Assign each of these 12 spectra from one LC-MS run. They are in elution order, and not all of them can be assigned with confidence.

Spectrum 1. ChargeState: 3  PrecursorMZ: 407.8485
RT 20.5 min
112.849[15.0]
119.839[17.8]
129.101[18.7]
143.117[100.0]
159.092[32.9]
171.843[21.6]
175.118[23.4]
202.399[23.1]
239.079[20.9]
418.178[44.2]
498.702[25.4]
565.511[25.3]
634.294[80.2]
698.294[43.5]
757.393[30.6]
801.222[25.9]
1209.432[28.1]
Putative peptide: GLSEHFNM[+15.9949]DR
Match confidence: 0.90
Other possibilities: none close
Molecular formula: C50H76N16O18S; Explained intensity: 51%; Bonds covered: 3 of 9; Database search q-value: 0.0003; From protein: Serine palmitoyltransferase 1 (LCB1, P25045)
Ion assignments: 175.118 is y1, 698.294 is y5, 418.178 is y6++, 634.294 is y5-CH4SO, 143.117 is a2

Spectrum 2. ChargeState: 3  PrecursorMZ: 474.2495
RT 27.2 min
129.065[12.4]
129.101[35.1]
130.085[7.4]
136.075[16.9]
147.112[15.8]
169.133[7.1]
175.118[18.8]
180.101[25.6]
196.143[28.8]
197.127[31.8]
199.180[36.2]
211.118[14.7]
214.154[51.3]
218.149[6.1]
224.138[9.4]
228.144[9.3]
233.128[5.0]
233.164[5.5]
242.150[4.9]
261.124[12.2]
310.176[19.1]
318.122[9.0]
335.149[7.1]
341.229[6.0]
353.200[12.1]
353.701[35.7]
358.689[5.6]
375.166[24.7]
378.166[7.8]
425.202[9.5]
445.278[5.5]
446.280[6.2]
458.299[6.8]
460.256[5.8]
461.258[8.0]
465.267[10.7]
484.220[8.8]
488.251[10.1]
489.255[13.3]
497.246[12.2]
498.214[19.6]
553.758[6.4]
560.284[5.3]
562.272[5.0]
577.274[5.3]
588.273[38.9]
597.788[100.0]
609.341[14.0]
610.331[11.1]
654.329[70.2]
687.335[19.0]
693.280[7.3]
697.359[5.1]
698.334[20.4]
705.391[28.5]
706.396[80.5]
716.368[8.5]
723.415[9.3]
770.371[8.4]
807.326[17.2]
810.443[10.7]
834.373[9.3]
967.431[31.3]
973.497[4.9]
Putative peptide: LLARPGDSLYC[+57.0215]R
Match confidence: 0.99
Other possibilities: none close
Molecular formula: C61H101N19O18S; Explained intensity: 45%; Bonds covered: 9 of 11; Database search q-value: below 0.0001; From protein: Dimethyladenosine transferase (DIM1, P41819)
Ion assignments: 175.118 is y1, 335.149 is y2, 498.214 is y3, 698.334 is y5, 967.431 is y8, 484.220 is y8++, 562.272 is y9++, 597.788 is y10++, 654.329 is y11++, 723.415 is b7, 810.443 is b8, 318.122 is y2-NH3, 553.758 is y9-NH3++, 706.396 is b7-NH3, 353.701 is b7-NH3++, 199.180 is a2, 228.144 is internal AR, 341.229 is internal LAR, 136.075 is immonium Y
Further peaks fit a co-eluting peptide: YRDEENIFIKPSNDR, charge 4, m/z 474.74; its peaks: 588.273 is y5, 693.280 is b5, 716.368 is y6, 807.326 is b6

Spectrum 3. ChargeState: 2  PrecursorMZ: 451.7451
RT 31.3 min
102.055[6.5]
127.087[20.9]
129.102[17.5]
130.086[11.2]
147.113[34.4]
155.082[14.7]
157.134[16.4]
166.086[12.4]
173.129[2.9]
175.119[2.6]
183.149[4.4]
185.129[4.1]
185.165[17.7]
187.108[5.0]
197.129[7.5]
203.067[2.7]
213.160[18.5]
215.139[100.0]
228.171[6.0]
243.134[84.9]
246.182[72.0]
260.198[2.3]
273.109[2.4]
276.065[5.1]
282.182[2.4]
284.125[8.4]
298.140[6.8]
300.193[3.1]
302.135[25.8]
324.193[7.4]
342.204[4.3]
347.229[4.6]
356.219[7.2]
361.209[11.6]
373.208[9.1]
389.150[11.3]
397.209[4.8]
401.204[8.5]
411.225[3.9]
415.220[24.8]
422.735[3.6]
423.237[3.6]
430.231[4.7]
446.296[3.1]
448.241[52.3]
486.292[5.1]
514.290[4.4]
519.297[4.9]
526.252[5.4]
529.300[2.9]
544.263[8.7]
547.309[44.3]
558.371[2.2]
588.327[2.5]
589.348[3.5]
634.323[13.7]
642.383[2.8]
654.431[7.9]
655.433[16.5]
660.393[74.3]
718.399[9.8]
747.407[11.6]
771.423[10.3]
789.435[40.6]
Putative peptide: GPIDC[+57.0215]LVK as its M+1 isotope
Match confidence: 0.90
Other possibilities: IESPESIK (confidence 0.05)
Molecular formula: C39H68N10O12S; Explained intensity: 22%; Bonds covered: 6 of 7
Ion assignments for the first candidate: 147.113 is y1, 246.182 is y2, 519.297 is y4, 634.323 is y5, 747.407 is y6, 422.735 is y7++, 155.082 is b2, 129.102 is y1-H2O, 130.086 is y1-NH3, 228.171 is y2-H2O, 127.087 is a2, 423.237 is y7++ 13C

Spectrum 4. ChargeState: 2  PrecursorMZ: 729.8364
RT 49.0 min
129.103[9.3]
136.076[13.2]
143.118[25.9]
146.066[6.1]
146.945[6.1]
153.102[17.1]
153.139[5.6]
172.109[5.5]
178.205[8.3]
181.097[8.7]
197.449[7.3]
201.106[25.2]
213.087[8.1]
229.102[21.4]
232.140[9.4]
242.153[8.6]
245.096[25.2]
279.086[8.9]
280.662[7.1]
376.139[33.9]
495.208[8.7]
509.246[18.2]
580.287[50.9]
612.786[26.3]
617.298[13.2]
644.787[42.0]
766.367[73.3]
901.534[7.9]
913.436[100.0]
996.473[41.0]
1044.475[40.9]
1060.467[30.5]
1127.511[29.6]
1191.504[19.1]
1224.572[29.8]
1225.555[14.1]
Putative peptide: GIPM[+15.9949]MFWANYGR
Match confidence: 0.75
Other possibilities: GIPMM[+15.9949]FWANYGR (confidence 0.20)
From protein: ATP-dependent helicase NAM7 (NAM7, P30771)
Ion assignments for the first candidate: 232.140 is y2, 509.246 is y4, 580.287 is y5, 766.367 is y6, 913.436 is y7, 1044.475 is y8, 1191.504 is y9, 644.787 is y10++, 1127.511 is y9-CH4SO, 1224.572 is y10-CH4SO, 612.786 is y10-CH4SO++, 153.102 is b2-H2O, 143.118 is a2, 245.096 is internal PM[+15.9949], 279.086 is internal M[+15.9949]M, 376.139 is internal PM[+15.9949]M, 136.076 is immonium Y

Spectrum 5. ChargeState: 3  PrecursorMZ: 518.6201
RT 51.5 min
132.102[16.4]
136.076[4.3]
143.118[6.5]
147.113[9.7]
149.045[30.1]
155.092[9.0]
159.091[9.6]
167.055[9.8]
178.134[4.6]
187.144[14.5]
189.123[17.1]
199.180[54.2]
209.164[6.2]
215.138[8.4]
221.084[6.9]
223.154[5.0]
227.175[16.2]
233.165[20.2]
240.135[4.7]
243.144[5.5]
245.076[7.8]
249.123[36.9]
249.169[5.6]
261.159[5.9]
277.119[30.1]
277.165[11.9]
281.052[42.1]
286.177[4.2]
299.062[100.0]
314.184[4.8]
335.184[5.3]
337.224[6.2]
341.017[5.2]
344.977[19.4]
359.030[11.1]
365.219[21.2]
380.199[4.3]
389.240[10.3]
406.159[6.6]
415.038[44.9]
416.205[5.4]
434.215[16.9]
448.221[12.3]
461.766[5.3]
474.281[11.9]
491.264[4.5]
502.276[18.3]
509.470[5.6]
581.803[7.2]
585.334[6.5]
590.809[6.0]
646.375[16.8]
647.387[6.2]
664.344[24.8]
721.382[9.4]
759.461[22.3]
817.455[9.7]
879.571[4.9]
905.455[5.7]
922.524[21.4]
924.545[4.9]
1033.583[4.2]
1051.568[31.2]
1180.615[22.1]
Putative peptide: ILFEEYLEKLEK
Match confidence: 0.99
Other possibilities: none close
Molecular formula: C74H116N14O22; Explained intensity: 29%; Bonds covered: 8 of 11; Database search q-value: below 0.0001; From protein: Cytoplasmic export protein 1 (CEX1, Q12453)
Ion assignments: 147.113 is y1, 389.240 is y3, 646.375 is y5, 759.461 is y6, 922.524 is y7, 461.766 is y7++, 1051.568 is y8, 1180.615 is y9, 590.809 is y9++, 664.344 is y10++, 227.175 is b2, 581.803 is y9-H2O++, 209.164 is b2-H2O, 199.180 is a2, 406.159 is internal FEE, 136.076 is immonium Y

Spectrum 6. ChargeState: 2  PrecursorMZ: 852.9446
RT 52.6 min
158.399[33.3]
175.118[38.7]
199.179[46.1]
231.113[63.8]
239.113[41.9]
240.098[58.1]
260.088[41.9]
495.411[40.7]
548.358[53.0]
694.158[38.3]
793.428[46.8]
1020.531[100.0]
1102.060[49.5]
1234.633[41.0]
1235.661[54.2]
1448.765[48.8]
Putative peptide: QQVDTILDEDFLLR
Match confidence: 0.90
Other possibilities: none close
Molecular formula: C75H121N19O26; Explained intensity: 43%; Bonds covered: 4 of 13; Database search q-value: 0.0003; From protein: Anaphase-promoting complex subunit 11 (APC11, Q12157)
Ion assignments: 175.118 is y1, 548.358 is y4, 1020.531 is y8, 1448.765 is y12, 239.113 is b2-H2O, 240.098 is b2-NH3

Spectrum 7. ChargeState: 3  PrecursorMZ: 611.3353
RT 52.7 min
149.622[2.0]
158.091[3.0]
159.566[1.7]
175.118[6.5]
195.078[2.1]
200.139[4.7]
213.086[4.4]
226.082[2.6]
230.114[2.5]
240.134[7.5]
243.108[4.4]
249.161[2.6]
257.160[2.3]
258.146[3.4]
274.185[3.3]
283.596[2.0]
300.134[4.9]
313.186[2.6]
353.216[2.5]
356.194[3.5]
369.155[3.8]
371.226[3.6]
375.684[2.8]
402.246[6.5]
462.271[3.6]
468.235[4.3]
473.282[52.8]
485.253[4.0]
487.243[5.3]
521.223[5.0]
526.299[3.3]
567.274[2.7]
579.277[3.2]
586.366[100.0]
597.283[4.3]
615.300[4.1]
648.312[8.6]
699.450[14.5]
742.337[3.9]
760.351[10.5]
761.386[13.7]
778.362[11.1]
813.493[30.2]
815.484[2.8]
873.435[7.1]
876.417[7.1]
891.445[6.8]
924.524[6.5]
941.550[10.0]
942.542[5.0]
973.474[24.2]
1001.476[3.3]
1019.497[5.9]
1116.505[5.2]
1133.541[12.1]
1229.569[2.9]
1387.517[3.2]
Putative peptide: EKIDEYLQNIIAQVR
Match confidence: 0.99
Other possibilities: none close
Molecular formula: C81H134N22O26; Explained intensity: 72%; Bonds covered: 12 of 14; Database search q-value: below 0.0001; From protein: DNA-directed RNA polymerase I subunit RPA135 (RPA135, P22138)
Ion assignments: 175.118 is y1, 274.185 is y2, 402.246 is y3, 473.282 is y4, 586.366 is y5, 699.450 is y6, 813.493 is y7, 941.550 is y8, 258.146 is b2, 371.226 is b3, 615.300 is b5, 778.362 is b6, 891.445 is b7, 1019.497 is b8, 1133.541 is b9, 567.274 is b9++, 158.091 is y1-NH3, 257.160 is y2-NH3, 924.524 is y8-NH3, 240.134 is b2-H2O, 353.216 is b3-H2O, 597.283 is b5-H2O, 760.351 is b6-H2O, 873.435 is b7-H2O, 1116.505 is b9-NH3, 243.108 is internal QN, 313.186 is internal IAQ, 356.194 is internal LQN, 521.223 is internal IDEY

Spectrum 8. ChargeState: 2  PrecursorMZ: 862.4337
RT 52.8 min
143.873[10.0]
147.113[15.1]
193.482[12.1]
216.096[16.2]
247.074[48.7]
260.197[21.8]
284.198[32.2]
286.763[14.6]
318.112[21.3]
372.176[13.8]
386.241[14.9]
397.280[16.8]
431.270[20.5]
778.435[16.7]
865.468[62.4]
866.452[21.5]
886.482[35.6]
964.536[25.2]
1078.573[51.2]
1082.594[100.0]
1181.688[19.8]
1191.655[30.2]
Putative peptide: MDANTLNVSFEEILK
Match confidence: 0.99
Other possibilities: none close
Molecular formula: C75H122N18O26S; Explained intensity: 52%; Bonds covered: 9 of 14; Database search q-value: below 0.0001; From protein: rRNA-processing protein EFG1 (EFG1, Q3E705)
Ion assignments: 147.113 is y1, 260.197 is y2, 778.435 is y6, 865.468 is y7, 964.536 is y8, 1078.573 is y9, 1191.655 is y10, 247.074 is b2, 318.112 is b3, 216.096 is internal NT, 372.176 is internal EEI

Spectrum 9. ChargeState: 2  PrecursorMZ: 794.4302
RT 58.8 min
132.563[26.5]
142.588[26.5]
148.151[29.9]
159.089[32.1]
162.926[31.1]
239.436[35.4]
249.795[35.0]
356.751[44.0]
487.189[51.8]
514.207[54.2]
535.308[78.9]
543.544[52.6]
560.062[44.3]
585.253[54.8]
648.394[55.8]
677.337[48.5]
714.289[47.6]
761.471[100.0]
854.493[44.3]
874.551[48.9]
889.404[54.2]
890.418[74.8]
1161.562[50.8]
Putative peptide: [-17.0265]-QSISDAELLLSSTIK
Match confidence: 0.90
Other possibilities: none close
Molecular formula: C69H118N16O26; Explained intensity: 39%; Bonds covered: 6 of 14; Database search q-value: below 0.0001; From protein: Midasin (MDN1, Q12019)
Ion assignments: 535.308 is y5, 648.394 is y6, 761.471 is y7, 874.551 is y8, 514.207 is b5, 585.253 is b6, 714.289 is b7

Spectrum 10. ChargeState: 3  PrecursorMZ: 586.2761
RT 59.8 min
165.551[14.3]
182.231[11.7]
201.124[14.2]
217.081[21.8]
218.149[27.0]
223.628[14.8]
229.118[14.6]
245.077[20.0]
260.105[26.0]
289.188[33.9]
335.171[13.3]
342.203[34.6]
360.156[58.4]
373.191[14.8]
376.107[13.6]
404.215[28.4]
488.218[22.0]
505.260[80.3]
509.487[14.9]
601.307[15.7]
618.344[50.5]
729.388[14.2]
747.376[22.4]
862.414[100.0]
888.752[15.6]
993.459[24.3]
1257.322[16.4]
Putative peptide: LDIMQYMDELTDAAK
Match confidence: 0.99
Other possibilities: none close
Molecular formula: C75H121N17O27S2; Explained intensity: 84%; Bonds covered: 11 of 14; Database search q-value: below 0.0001; From protein: Pentafunctional AROM polypeptide (ARO1, P08566)
Ion assignments: 218.149 is y2, 289.188 is y3, 404.215 is y4, 505.260 is y5, 618.344 is y6, 747.376 is y7, 862.414 is y8, 993.459 is y9, 229.118 is b2, 342.203 is b3, 601.307 is b5, 729.388 is y7-H2O, 201.124 is a2, 217.081 is internal TD, 245.077 is internal DE, 260.105 is internal MQ, 360.156 is internal DIM, 373.191 is internal IMQ, 488.218 is internal DIMQ

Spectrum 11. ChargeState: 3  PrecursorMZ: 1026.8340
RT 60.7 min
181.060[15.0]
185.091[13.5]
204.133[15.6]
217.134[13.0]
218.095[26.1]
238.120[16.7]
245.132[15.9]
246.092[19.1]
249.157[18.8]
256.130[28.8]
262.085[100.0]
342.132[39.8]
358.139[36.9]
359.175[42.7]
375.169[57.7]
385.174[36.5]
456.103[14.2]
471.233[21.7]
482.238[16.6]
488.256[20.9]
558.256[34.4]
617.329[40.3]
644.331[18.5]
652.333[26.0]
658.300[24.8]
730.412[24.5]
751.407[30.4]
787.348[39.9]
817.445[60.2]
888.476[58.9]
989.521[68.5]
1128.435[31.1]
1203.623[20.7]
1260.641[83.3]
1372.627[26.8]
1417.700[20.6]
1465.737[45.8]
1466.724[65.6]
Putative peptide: ATTEPSAEPDEPFIGYLGDVTASINQDIK
Match confidence: 0.90
Other possibilities: none close
Molecular formula: C135H208N32O50; Explained intensity: 41%; Bonds covered: 9 of 28; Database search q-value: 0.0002; From protein: SAGA complex/transcription factor TFIID complex subunit TAF5 (TAF5, P38129)
Ion assignments: 617.329 is y5, 730.412 is y6, 817.445 is y7, 888.476 is y8, 989.521 is y9, 1203.623 is y11, 1260.641 is y12, 658.300 is b7, 787.348 is b8, 256.130 is b3-H2O, 385.174 is b4-H2O, 342.132 is internal EPD

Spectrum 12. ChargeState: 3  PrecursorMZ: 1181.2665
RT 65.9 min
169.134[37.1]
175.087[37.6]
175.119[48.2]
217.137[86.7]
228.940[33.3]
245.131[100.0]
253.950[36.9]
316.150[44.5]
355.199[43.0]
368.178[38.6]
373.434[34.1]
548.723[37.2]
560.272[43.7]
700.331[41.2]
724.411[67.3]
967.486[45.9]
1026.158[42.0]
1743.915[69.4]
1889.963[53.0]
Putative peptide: IMISEVPSVAAEYVYFFNNTSVIQDEVLAHR
Match confidence: 0.60
Other possibilities: none close
Ion assignments: 175.119 is y1, 724.411 is y6, 967.486 is y8, 1889.963 is y16, 245.131 is b2, 217.137 is a2, 316.150 is internal SEV, 355.199 is internal PSVA

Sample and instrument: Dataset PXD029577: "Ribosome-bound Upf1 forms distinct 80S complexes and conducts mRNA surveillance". The sample was obtained from Saccharomyces cerevisiae. Sample details: method: Orbitrap Fusion Lumos, C-terminal FLAG tag dataset. Proteins were subjected to digestion with trypsin.